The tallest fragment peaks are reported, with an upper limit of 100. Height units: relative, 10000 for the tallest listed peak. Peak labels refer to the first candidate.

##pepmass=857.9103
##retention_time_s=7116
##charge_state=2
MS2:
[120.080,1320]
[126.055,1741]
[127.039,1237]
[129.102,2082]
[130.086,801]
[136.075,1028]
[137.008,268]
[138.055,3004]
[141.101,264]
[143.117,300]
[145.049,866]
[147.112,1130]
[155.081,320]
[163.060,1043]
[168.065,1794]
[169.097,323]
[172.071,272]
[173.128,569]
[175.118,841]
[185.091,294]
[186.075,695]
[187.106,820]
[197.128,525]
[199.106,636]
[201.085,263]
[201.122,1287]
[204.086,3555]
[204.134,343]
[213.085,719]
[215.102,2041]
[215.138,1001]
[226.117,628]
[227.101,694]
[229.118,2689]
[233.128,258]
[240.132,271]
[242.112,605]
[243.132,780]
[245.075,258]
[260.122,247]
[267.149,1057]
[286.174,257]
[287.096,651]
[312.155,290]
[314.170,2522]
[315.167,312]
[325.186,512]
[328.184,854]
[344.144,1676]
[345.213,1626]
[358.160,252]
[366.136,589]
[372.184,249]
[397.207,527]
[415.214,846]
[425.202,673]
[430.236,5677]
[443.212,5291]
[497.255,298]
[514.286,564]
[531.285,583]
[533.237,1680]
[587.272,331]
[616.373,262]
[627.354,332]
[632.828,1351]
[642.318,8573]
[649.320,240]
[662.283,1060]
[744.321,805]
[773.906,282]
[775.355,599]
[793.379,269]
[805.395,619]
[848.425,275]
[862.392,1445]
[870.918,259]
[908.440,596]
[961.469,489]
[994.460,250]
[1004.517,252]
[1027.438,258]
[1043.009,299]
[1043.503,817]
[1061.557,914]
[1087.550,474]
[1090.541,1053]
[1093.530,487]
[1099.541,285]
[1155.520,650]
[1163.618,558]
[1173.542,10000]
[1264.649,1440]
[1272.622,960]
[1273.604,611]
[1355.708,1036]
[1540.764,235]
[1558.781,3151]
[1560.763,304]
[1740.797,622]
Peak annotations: 147.112: y1 +K | 204.134: y2 +G | 533.237: y5 +CPE | 662.283: y6 +E | 775.355: y7 +L | 862.392: y8 +S | 961.469: y9 +V | 1173.542: y11 +PD | 587.272: y11^2 | 1272.622: y12 +V | 215.102: b2 +VD | 314.170: b3 +V | 443.212: b4 +E | 129.102: y1-18 | 130.086: y1-17 | 315.167: y3-18 | 1155.520: y11-18 | 425.202: b4-18 | 187.106: a2 | 286.174: a3 | 415.214: a4 | 312.155: internal VPD | 328.184: internal VEV | 344.144: internal DVE
Putative IDs:
- VDVEVPDVSLECPEGK (confidence 0.99)
Modified residues: none | Chemical formula: C73H119N17O28S | Calculated monoisotopic mass: 1713.8131 Da | Matched intensity: 35% | Precursor neutral mass: 1713.806 Da

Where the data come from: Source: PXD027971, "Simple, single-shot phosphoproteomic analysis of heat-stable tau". Species listed for the study: Macaca mulatta and Rattus norvegicus. Conditions of this sample: material: dorsolateral prefrontal cortex; time: 19.5 years of age; age group: aged, low tau phosphorylation; extract: heat-stable fraction, total lysate (unenriched). Proteolysis was carried out with trypsin. The data come from Q Exactive.